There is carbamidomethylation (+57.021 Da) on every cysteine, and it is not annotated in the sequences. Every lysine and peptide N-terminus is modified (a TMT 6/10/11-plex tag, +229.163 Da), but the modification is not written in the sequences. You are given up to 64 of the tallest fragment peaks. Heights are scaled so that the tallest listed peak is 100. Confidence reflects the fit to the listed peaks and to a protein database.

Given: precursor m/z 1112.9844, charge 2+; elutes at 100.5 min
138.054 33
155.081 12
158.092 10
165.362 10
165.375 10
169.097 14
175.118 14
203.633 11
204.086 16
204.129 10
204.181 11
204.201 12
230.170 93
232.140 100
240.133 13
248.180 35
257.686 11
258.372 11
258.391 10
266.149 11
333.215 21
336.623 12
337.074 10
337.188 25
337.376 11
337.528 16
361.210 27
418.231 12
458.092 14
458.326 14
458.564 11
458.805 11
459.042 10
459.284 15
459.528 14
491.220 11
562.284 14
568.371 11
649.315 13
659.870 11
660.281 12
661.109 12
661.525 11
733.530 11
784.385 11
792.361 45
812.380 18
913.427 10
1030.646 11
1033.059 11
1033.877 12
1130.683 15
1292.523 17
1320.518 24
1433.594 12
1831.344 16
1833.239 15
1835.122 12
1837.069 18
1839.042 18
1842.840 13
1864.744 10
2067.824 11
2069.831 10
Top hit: MGGSSYTCSCLPGFSGDGR
Certainty: firm
Mods: only the fixed ones
Formula: C88[13C]4H142N25[15N]O32S3
Calculated monoisotopic mass: 2223.9550 Da
Mass error: -0.3 ppm
Bond coverage: 11 of 18
Protein match: Nidogen-1 (Nid1, P10493)
Location: 778-796
Taxon: Mus musculus
Precursor neutral mass: 2223.954 Da
Residues the ladder does not order: G3-S4, C8-C10, P12-F14, S15-D17
Fragment assignments:
m/z 158.092: y1-17
m/z 175.118: y1
m/z 230.170: whole tag
m/z 232.140: y2
m/z 333.215: a1
m/z 361.210: b1
m/z 418.231: b2
m/z 491.220: y5
m/z 562.284: b4
m/z 649.315: b5
m/z 784.385: a6
m/z 792.361: y8
m/z 812.380: b6
m/z 913.427: b7
m/z 1292.523: a10
m/z 1320.518: b10
m/z 1433.594: b11
m/z 1864.744: y18

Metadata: The sample was sourced from Mus musculus. Sample details: material: primary lung fibroblasts; tmt channels: control, hypoosmotic, hyperosmotic, low temperature, high temperature (duplicates) mixed in one run. Protease for the digest: trypsin. Measured on Q Exactive (HCD).